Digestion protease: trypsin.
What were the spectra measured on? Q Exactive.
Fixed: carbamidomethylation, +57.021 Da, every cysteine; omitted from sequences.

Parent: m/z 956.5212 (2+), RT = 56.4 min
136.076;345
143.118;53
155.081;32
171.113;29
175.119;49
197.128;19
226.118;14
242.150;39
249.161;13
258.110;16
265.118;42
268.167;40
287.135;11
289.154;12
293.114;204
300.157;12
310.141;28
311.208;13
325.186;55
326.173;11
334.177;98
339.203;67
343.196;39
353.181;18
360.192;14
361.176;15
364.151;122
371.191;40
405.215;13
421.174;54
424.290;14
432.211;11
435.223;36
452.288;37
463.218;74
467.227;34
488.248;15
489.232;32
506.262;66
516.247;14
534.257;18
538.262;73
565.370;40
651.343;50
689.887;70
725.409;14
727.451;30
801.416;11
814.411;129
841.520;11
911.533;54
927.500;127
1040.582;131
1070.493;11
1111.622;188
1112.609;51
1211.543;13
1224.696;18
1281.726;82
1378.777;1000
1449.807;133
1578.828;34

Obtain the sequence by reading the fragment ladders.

For the precursor at m/z 956.5212 in charge state 2+, the neutral mass is 1911.028 Da.

y-ion series, C-terminus onward, starting at 19.018 (water plus a proton):
y1 175.119: +156.101 = R
y3 467.227: +292.108 = a mass that would fit E + Y
y4 538.262: +71.035 = A
y5 651.343: +113.081 = L/I
y6 814.411: +163.068 = Y
y7 927.500: +113.089 = L/I
y8 1040.582: +113.082 = L/I
y9 1111.622: +71.040 = A
y10 1224.696: +113.074 = L/I
y11 1281.726: +57.030 = G
y12 1378.777: +97.051 = P
y13 1449.807: +71.030 = A
How far from the last y ion to MH+? 462.23 = residues not identified by this step

b ladder as read from the N-terminus, with a proton (1.007) as the base:
b2 171.113: +170.106 = a mass that would fit A + V, or G + L/I
b3 334.177: +163.064 = Y
b4 463.218: +129.041 = E
b5 534.257: +71.039 = A
b ion 801.416: +267.159 = residues not identified by this step

Partial sequence: [170.106 Da]YEAPGLALLYLA[292.108 Da]R. L is written for L/I.

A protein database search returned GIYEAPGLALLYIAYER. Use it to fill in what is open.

170.106 = GI (calculated 170.106)
292.108 = YE (calculated 292.106)
The peptide's calculated mass is 1911.014 Da.

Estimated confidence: almost certain, 99%
Fragment ions: y1 (175.119); y3 (467.227); y4 (538.262); y5 (651.343); y6 (814.411); y7 (927.500); y8 (1040.582); y9 (1111.622); y10 (1224.696); y11 (1281.726); y12 (1378.777); y12^2+ (689.887); y13 (1449.807); y13^2+ (725.409); b2 (171.113); b3 (334.177); b4 (463.218); b5 (534.257); b8 (801.416); y2-NH3 (287.135); b5-H2O (516.247); a2 (143.118); a4 (435.223); a5 (506.262); int. PG (155.081); int. APG (226.118); int. GLA (242.150); int. YE-CO (265.118); int. PGL (268.167); int. YE (293.114); int. APGL (339.203); int. YEA (364.151); int. PGLAL (452.288); int. PGLALL (565.370); immonium Y (136.076)